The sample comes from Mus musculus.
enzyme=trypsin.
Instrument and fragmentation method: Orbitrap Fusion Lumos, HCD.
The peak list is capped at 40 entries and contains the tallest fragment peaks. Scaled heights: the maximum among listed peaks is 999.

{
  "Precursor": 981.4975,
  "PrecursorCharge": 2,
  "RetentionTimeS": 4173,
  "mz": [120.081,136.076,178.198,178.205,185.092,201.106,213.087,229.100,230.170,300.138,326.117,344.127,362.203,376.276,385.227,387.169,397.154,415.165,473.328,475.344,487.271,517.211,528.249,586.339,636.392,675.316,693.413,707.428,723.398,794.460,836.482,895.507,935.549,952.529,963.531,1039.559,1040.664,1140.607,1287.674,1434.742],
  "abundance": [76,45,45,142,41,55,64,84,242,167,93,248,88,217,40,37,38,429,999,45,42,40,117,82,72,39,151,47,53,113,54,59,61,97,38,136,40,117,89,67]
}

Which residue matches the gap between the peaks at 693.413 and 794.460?
The residue mass of threonine (T) is 101.048, which matches the gap of 101.047.

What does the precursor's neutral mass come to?
1960.980 Da = 2 × (m/z − 1.00728).

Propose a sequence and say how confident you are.
DPMAIFFTSGTTGYPK(tmt) (prob. 99%)

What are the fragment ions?
120.081	immonium F
136.076	immonium Y
185.092	a2
201.106	internal PM-CO
213.087	b2
229.100	internal PM
230.170	tag ion
300.138	internal PMA
326.117	b3-H2O
344.127	b3
376.276	y1
387.169	a4
397.154	b4-H2O
415.165	b4
473.328	y2
528.249	b5
636.392	y3
675.316	b6
693.413	y4
794.460	y5
895.507	y6
952.529	y7
1039.559	y8
1140.607	y9
1287.674	y10
1434.742	y11

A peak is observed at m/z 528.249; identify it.
The signal at m/z 528.249 corresponds to b5, namely the first 5 residues (DPMAI), charge 1+.